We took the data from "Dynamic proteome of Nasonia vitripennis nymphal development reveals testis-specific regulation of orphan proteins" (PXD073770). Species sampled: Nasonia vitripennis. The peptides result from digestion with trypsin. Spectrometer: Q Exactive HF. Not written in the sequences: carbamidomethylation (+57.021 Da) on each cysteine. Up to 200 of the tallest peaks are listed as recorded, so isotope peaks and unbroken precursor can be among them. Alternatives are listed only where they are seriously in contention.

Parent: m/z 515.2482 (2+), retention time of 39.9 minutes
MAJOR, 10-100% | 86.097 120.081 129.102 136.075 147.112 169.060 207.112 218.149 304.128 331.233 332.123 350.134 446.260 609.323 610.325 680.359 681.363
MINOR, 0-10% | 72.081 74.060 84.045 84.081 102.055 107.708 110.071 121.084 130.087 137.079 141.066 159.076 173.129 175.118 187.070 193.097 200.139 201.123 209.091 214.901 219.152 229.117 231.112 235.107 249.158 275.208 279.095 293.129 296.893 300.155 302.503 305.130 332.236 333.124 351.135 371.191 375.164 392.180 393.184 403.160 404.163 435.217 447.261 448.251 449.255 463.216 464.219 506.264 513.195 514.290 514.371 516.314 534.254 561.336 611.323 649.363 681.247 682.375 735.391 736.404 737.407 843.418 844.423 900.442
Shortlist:
- EGYAYDLAK (0.99)
Modified residues: none
Elemental formula: C47H68N10O16
Theoretical neutral mass: 1028.4815 Da
Precursor mass error: +0.4 ppm
Bonds covered: 8 of 8
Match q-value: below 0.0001
Neutral mass: 1028.482 Da
Order not fixed by the main ion series: none
Assignments: 84.045 imm E-H2O, 84.081 imm K-NH3, 86.097 imm L/I, 102.055 a1, 129.102 y1-H2O, 130.087 y1-NH3, 136.075 imm Y, 137.079 imm Y isotope, 147.112 y1, 159.076 a2, 169.060 b2-H2O, 187.070 b2, 200.139 y2-H2O, 201.123 y2-NH3, 207.112 int. YA-CO, 218.149 y2, 219.152 y2 isotope, 229.117 int. DL, 235.107 int. YA, 279.095 int. YD, 300.155 int. DLA, 331.233 y3, 332.123 b3-H2O, 332.236 y3 isotope, 333.124 b3-H2O isotope, 350.134 b3, 351.135 b3 isotope, 392.180 int. YDL, 393.184 int. YDL isotope, 403.160 b4-H2O, 404.163 b4-H2O isotope, 446.260 y4, 447.261 y4 isotope, 463.216 int. AYDL, 464.219 int. AYDL isotope, 513.195 int. YAYD, 609.323 y5, 610.325 y5 isotope, 680.359 y6, 681.247 b6-H2O, 681.363 y6 isotope, 843.418 y7, 844.423 y7 isotope, 900.442 y8